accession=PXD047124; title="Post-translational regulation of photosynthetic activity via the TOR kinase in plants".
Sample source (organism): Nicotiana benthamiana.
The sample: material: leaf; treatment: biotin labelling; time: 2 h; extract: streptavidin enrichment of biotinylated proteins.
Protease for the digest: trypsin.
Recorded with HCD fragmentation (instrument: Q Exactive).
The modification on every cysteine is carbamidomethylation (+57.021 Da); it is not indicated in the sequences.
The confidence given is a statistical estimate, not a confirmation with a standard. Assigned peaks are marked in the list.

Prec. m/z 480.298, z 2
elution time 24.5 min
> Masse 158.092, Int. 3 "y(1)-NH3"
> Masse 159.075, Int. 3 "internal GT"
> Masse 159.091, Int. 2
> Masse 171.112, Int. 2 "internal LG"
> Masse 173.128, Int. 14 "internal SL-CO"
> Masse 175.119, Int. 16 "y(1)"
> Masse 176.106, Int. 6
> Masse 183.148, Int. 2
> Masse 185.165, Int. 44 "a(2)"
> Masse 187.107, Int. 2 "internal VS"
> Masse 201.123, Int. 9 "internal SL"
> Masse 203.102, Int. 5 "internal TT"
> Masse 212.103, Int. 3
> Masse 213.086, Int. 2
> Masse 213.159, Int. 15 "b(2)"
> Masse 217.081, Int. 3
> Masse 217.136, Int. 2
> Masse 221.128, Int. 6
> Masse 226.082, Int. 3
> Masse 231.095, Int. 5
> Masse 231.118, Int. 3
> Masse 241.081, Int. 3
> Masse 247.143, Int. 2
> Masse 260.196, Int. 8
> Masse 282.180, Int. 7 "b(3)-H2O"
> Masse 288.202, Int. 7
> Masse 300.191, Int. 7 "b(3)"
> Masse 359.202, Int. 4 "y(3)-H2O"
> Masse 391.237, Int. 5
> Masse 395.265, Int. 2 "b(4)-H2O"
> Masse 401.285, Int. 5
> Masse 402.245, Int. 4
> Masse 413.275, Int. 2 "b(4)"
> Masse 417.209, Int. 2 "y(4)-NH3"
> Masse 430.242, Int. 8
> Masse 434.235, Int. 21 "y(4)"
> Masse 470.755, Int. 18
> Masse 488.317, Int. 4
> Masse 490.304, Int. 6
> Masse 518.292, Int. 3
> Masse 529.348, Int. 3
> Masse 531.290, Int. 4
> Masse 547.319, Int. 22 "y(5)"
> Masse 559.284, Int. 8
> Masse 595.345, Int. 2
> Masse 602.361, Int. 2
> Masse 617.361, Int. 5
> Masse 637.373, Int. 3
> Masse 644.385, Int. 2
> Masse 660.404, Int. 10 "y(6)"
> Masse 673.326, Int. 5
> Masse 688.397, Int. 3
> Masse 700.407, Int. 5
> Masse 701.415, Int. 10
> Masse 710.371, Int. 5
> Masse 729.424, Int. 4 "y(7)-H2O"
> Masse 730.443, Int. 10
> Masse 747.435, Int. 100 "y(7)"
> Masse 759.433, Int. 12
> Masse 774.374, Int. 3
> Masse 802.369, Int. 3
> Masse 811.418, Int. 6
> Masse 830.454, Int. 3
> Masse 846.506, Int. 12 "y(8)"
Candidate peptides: {"IVSLLGTTR": "very strong, 99%"}
PTMs: none
Chemical formula: C42H78N12O13
Calculated mass: 958.5811 Da
Explained intensity: 60%
Bonds covered: 6 of 8
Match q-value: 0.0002
Order not fixed by the main ion series: G6-T8